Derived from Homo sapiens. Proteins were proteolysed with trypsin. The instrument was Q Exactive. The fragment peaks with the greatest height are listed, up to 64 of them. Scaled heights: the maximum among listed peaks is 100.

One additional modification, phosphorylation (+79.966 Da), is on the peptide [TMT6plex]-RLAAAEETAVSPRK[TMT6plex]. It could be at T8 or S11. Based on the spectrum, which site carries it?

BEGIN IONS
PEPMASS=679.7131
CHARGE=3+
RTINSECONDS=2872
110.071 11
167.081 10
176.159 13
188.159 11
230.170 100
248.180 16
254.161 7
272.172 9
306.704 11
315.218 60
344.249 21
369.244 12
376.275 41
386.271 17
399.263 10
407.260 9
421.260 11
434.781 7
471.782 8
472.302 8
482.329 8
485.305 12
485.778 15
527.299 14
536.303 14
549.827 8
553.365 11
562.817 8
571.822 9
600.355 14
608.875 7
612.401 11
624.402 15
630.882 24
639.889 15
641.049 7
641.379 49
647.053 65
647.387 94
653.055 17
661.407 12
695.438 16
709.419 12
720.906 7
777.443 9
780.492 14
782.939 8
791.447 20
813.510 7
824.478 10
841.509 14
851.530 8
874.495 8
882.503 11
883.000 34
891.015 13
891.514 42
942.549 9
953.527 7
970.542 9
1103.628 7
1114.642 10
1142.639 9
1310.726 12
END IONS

The modification must be on S11, not on T8, to fit b8^2+ at 536.303, b9^2+ at 571.822 and b9 at 1142.639. S11 bears the modification, and the peptide is [TMT6plex]-RLAAAEETAVS[Phospho]PRK[TMT6plex].

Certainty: 0.99
Marked peaks: 376.275 is y1 | 315.218 is y3^2+ | 386.271 is b1 | 841.509 is b6 | 421.260 is b6^2+ | 970.542 is b7 | 485.778 is b7^2+ | 536.303 is b8^2+ | 1142.639 is b9 | 571.822 is b9^2+ | 612.401 is y3-NH3 | 306.704 is y3-NH3^2+ | 399.263 is y5-H3PO4^2+ | 434.781 is y6-H3PO4^2+ | 485.305 is y7-H3PO4^2+ | 549.827 is y8-H3PO4^2+ | 720.906 is y12-H3PO4^2+ | 777.443 is y13-H3PO4^2+ | 482.329 is b2-NH3 | 553.365 is b3-NH3 | 624.402 is b4-NH3 | 695.438 is b5-NH3 | 824.478 is b6-NH3 | 953.527 is b7-NH3 | 527.299 is b8-H2O^2+ | 562.817 is b9-H2O^2+ | 1310.726 is b11-H3PO4 | 813.510 is a6 | 942.549 is a7 | 1114.642 is a9 | 647.053 is parent-H3PO4^3+ | 230.170 is tag ion | 647.387 is parent-H3PO4^3+ isotope